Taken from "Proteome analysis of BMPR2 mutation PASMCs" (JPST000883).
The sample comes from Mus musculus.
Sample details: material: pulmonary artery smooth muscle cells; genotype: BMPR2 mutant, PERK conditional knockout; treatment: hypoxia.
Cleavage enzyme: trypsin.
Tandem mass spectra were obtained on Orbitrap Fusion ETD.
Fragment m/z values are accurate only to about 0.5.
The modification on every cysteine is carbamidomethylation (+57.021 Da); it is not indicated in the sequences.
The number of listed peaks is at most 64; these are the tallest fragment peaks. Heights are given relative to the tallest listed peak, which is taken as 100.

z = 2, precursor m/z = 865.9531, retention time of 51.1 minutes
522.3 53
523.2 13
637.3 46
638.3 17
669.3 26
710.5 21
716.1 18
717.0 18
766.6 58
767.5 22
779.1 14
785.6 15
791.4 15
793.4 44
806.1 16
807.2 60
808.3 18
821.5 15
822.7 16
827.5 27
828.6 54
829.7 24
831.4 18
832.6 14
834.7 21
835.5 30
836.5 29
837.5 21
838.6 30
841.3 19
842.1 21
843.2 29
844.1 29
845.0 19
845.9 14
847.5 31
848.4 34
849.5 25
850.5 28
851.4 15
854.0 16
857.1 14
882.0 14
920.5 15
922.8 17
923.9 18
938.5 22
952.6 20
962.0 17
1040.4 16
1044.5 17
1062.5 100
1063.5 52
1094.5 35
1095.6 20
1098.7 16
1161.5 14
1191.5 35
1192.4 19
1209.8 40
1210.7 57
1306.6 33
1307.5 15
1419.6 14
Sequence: VVILDEPTAGVDPYSR - 0.99
Chemical formula: C77H123N19O26 | Precursor error: +1.7 ppm | Matched intensity: 39% | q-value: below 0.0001 | Precursor neutral mass: 1729.892 Da
Matched peaks: y_4 at 522.3, y_5 +D at 637.3, y_7 +GV at 793.4, y_10 +PTA at 1062.5, y_11 +E at 1191.5, y_12 +D at 1306.6, y_13 +L at 1419.6, y_13++ at 710.5, b_6 at 669.3, b_9 +PTA at 938.5, b_11 +GV at 1094.5, b_12 +D at 1209.8, y_10-H2O at 1044.5, b_9-H2O at 920.5, precursor-H2O++ at 857.1, y_4 iso1 at 523.2, y_5 iso1 at 638.3, y_10 iso1 at 1063.5, b_11 iso1 at 1095.6, y_11 iso1 at 1192.4, y_12 iso1 at 1307.5